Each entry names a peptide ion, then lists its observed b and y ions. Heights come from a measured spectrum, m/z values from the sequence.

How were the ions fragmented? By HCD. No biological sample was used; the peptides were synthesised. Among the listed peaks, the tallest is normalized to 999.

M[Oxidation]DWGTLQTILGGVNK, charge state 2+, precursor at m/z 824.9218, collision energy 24
147.113 100 y1
261.156 310 y2
263.070 390 b2
360.224 70 y3
417.246 180 y4
449.149 729 b3
474.267 749 y5
506.170 200 b4
587.351 739 y6
607.218 220 b5
693.891 390 y13^2
700.435 230 y7
720.302 220 b6
751.404 30 y14^2
801.483 559 y8
848.361 180 b7
929.541 629 y9
949.408 110 b8
1042.625 529 y10
1062.492 130 b9
1143.673 320 y11
1175.577 170 b10
1200.695 999 y12
1232.598 30 b11
1289.620 30 b12
1386.774 240 y13
1388.688 100 b13
1501.801 30 y14

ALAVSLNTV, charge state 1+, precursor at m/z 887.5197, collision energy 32
185.128 360 b2
219.134 60 y2
256.166 999 b3
333.177 100 y3
355.234 180 b4
442.266 270 b5
446.261 20 y4
533.293 40 y5
555.350 70 b6
632.361 20 y6
669.393 40 b7
770.441 40 b8

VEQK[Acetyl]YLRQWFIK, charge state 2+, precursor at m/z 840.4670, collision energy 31
147.113 949 y1
229.118 290 b2
260.197 829 y2
357.177 180 b3
407.265 519 y3
480.269 140 b7^2
527.282 200 b4
544.298 350 b8^2
593.345 180 y4
637.338 390 b9^2
690.346 160 b5
710.872 450 b10^2
721.403 80 y5
726.411 749 y10^2
790.933 519 y11^2
877.504 320 y6
959.531 380 b7
990.588 330 y7
1087.589 769 b8
1153.652 639 y8
1273.669 649 b9
1323.757 410 y9
1420.737 999 b10
1451.816 200 y10
1533.821 420 b11

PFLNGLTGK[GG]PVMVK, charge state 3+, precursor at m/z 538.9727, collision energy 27
147.113 210 y1
245.128 170 b2
246.181 90 y2
287.175 110 y5^2
358.213 90 b3
377.222 120 y3
408.244 70 y6^2
436.755 120 y7^2
472.255 70 b4
476.290 40 y4
487.279 230 y8^2
521.788 40 b9^2
529.277 210 b5
572.331 60 y10^2
573.343 999 y5
619.848 30 b11^2
629.353 100 y11^2
685.368 100 b12^2
685.895 150 y12^2
743.409 60 b7
759.429 140 y13^2
815.481 100 y6
872.502 250 y7
973.550 280 y8

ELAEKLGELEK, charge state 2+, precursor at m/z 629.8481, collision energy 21
147.113 240 y1
243.134 100 b2
508.785 999 y9^2
565.327 90 y10^2
741.414 20 b7
1016.562 250 y9
1112.583 30 b10

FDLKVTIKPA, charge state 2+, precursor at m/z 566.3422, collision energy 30
187.108 999 y2
263.103 100 b2
315.203 90 y3
376.187 50 b3
378.753 50 y7^2
435.295 170 y8^2
492.808 40 y9^2
504.282 40 b4
521.818 80 b9^2
529.334 60 y5
603.350 140 b5
628.403 110 y6
704.398 80 b6
756.498 50 y7
817.482 170 b7
869.582 20 y8
945.577 90 b8
984.609 10 y9

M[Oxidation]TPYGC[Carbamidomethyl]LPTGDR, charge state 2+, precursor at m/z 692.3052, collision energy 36
175.119 230 y1
249.090 220 b2
347.167 50 y3
448.215 30 y4
545.268 649 y5
568.264 130 y10^2
658.352 210 y6
818.383 170 y7
875.404 929 y8
1038.467 549 y9
1135.520 999 y10
1236.568 30 y11

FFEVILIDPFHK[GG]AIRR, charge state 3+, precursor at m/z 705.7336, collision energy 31
175.119 40 y1
295.144 280 b2
424.187 280 b3
523.255 80 b4
569.833 999 y8^2
627.347 90 y9^2
636.339 30 b5
683.889 250 y10^2
740.431 549 y11^2
796.973 749 y12^2
846.507 440 y13^2
911.028 659 y14^2
984.562 80 y15^2

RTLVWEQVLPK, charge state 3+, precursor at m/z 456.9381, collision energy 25
147.113 70 y1
244.166 460 y2
258.156 20 b2
292.692 20 y5^2
328.698 100 b5^2
357.250 150 y3
371.240 390 b3
393.219 50 b6^2
450.253 110 y7^2
456.318 180 y4
457.248 40 b7^2
470.309 999 b4
506.782 30 b8^2
584.377 320 y5
656.388 380 b5
713.419 340 y6
785.430 120 b6
899.499 160 y7
913.489 110 b7
1012.557 60 b8